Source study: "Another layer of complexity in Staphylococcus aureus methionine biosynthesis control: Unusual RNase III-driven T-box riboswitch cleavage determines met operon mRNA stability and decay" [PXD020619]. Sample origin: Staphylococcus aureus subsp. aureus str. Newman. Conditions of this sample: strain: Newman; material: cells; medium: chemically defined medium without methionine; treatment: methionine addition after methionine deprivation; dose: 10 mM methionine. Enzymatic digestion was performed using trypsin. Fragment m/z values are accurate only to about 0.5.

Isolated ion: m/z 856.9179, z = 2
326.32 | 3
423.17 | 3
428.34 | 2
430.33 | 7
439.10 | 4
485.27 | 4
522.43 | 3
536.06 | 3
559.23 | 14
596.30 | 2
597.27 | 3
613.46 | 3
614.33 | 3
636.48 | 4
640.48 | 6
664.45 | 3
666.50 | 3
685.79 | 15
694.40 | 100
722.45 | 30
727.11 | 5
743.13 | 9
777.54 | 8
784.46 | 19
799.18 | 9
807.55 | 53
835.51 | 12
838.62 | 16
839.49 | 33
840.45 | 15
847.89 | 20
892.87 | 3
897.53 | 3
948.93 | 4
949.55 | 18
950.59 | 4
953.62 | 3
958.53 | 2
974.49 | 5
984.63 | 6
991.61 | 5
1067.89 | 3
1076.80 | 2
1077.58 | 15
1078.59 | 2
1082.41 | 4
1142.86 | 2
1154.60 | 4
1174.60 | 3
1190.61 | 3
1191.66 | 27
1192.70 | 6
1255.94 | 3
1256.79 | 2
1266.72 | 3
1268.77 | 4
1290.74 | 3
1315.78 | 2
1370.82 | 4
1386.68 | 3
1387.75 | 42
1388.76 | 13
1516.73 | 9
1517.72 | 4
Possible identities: {"VPEPVNQNIYEMNR[+10.0083]": "near certain, 99%"}
Modified residues: a heavy SILAC label on R14; Calculated monoisotopic mass: 1711.8227 Da; Precursor mass error: -0.9 ppm; Intensity explained: 66%; Backbone bonds with an ion: 11 of 13; Measured neutral mass: 1711.821 Da; Stretches of unproven order: M12-R14
Peak annotations:
326.32 | 3 = b3
423.17 | 3 = b4
428.34 | 2 = unknown
430.33 | 7 = y3
439.10 | 4 = unknown
485.27 | 4 = unknown
522.43 | 3 = b5
536.06 | 3 = unknown
559.23 | 14 = y4
596.30 | 2 = unknown
597.27 | 3 = unknown
613.46 | 3 = unknown
614.33 | 3 = unknown
636.48 | 4 = b6
640.48 | 6 = unknown
664.45 | 3 = unknown
666.50 | 3 = unknown
685.79 | 15 = unknown
694.40 | 100 = y11^2
722.45 | 30 = y5
727.11 | 5 = unknown
743.13 | 9 = unknown
777.54 | 8 = unknown
784.46 | 19 = unknown
799.18 | 9 = unknown
807.55 | 53 = y13^2
835.51 | 12 = y6
838.62 | 16 = unknown
839.49 | 33 = unknown
840.45 | 15 = unknown
847.89 | 20 = p-18^2
892.87 | 3 = unknown
897.53 | 3 = unknown
948.93 | 4 = unknown
949.55 | 18 = y7
950.59 | 4 = y7 13C
953.62 | 3 = unknown
958.53 | 2 = unknown
974.49 | 5 = b9-17
984.63 | 6 = unknown
991.61 | 5 = b9
1067.89 | 3 = unknown
1076.80 | 2 = unknown
1077.58 | 15 = y8
1078.59 | 2 = y8 13C
1082.41 | 4 = unknown
1142.86 | 2 = unknown
1154.60 | 4 = b10
1174.60 | 3 = y9-17
1190.61 | 3 = unknown
1191.66 | 27 = y9
1192.70 | 6 = y9 13C
1255.94 | 3 = unknown
1256.79 | 2 = unknown
1266.72 | 3 = b11-17
1268.77 | 4 = unknown
1290.74 | 3 = y10
1315.78 | 2 = unknown
1370.82 | 4 = y11-17
1386.68 | 3 = unknown
1387.75 | 42 = y11
1388.76 | 13 = y11 13C
1516.73 | 9 = y12
1517.72 | 4 = y12 13C